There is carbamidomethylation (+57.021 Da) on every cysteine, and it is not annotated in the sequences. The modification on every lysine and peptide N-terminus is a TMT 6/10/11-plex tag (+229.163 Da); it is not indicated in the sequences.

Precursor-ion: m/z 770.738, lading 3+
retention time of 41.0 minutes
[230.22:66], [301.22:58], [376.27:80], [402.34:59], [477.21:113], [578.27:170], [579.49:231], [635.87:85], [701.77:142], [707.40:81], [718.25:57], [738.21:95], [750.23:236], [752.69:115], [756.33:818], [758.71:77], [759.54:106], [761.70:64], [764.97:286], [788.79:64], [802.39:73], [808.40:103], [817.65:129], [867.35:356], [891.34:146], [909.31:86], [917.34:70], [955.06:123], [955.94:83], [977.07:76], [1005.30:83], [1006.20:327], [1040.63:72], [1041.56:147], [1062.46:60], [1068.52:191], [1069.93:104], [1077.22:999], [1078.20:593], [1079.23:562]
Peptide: unassigned
Precursor neutral mass: 2309.192 Da

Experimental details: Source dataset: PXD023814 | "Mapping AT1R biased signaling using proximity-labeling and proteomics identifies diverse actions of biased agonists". Sample from Homo sapiens. The sample: material: cells (streptavidin-enriched proximity-labeled proteins); genotype: doxycycline-inducible AT1R-APEX overexpression; extract: biotin-streptavidin enrichment; method: TMT multiplexed labeling, Orbitrap. Protease used: trypsin. Acquired with CID fragmentation. The fragment scans are low resolution (about ±0.5 m/z).